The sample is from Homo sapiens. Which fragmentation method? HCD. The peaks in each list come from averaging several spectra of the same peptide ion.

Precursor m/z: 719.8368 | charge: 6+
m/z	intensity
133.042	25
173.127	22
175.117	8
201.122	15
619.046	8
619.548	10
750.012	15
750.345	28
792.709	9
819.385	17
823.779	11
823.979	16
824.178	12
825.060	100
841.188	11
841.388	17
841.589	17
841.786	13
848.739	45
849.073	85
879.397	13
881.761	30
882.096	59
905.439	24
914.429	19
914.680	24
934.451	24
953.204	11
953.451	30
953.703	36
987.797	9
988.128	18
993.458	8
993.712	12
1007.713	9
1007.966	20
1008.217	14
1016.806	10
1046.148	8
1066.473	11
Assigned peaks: 175.117 y1+, 750.012 y19+++, 792.709 y20+++, 825.060 y21+++, 848.739 y22+++, 881.761 y23+++, 905.439 y24+++, 934.451 y25+++, 987.797 y26+++, 1016.806 y27+++, 201.122 b2+, 173.127 a2+, 133.042 Imm-C(cam), 750.345 y19+++ M+1, 849.073 y22+++ M+1, 882.096 y23+++ M+1, 988.128 y26+++ M+1
Rank 1: ISSGC[Carbamidomethyl]GVTRNFSSC[Carbamidomethyl]SAVAPKTGNRC[Carbamidomethyl]C[Carbamidomethyl]ISAAPYRGVSC[Carbamidomethyl]YR
Reliability: 90%
Elemental formula: C176H285N59O58S5 | Theoretical neutral mass: 4312.9769 Da | Cleavages seen: 11 of 38 | Protein match: Keratin, type II cuticular Hb5 (KRT85, P78386) | Protein's organism: Homo sapiens